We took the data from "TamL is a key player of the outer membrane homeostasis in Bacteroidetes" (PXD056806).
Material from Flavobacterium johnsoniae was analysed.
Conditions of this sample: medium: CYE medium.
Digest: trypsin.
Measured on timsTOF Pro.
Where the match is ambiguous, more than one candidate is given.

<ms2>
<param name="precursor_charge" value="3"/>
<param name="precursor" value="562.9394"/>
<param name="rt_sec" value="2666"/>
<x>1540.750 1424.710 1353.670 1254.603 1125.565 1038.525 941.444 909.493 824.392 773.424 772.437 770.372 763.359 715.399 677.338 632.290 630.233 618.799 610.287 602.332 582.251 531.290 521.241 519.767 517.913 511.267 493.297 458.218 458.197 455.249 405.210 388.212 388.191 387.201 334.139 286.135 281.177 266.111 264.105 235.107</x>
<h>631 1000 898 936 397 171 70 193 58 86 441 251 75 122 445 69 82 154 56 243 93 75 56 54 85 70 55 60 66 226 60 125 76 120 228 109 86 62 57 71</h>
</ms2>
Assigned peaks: 531.290 [y4] | 602.332 [y5] | 715.399 [y6] | 772.437 [y7] | 909.493 [y8] | 455.249 [y8++] | 1038.525 [y9] | 519.767 [y9++] | 1125.565 [y10] | 1254.603 [y11] | 1353.670 [y12] | 677.338 [y12++] | 1424.710 [y13] | 770.372 [y14++] | 334.139 [b3] | 458.197 [b8++] | 618.799 [y11-H2O++] | 235.107 [a2]
Ranked matches:
#1 FDAVESEHGLAIENR (very strong)
Mods: none | Share of listed intensity explained: 73% | Backbone bonds with an ion: 11 of 14 | Species: Flavobacterium johnsoniae | Measured neutral mass: 1685.796 Da | Order not fixed by the main ion series: I12-R15